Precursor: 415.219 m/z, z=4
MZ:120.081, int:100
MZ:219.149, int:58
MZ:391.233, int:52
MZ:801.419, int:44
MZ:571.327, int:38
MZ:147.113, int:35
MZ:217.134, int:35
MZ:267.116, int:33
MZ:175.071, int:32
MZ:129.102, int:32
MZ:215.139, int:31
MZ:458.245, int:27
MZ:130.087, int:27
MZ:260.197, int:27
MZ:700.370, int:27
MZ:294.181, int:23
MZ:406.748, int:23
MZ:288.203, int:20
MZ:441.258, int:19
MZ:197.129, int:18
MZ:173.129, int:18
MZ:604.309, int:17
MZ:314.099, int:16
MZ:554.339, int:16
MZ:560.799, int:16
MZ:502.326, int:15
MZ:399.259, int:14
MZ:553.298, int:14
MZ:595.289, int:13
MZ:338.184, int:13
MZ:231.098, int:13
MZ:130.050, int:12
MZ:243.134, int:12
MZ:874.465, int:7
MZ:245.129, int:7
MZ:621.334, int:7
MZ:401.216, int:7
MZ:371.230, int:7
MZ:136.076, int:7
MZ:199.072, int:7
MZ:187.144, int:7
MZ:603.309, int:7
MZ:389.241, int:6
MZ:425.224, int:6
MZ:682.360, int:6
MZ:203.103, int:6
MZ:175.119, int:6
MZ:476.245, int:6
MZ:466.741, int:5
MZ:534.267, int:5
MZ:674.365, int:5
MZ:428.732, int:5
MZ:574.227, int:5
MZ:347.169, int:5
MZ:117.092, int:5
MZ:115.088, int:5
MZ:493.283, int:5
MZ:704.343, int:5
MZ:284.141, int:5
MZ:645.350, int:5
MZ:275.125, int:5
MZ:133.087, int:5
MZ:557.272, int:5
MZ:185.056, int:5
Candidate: FVSLHHQTLGM(+15.99)PFK
Match confidence: strong, 90%
PTMs: oxidation on M11; Molecular formula: C77H116N20O19S; Calculated mass: 1656.8446 Da; Share of listed intensity explained: 36%; Cleavages seen: 6 of 13; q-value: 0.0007; Species: Helicobacter pylori; Order not fixed by the main ion series: F1-Q7, T8-L9
Fragment matches: 120.081 imm. F | 129.102 y1-H2O | 130.087 y1-NH3 | 147.113 y1 | 219.149 a2 | 294.181 y2 | 338.184 internal-SLH | 391.233 y3 | 425.224 b7++ | 466.741 b8-H2O++ | 560.799 b10++ | 595.289 y5

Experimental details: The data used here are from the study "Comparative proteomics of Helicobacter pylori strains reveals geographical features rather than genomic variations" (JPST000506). Proteolysis was carried out with trypsin.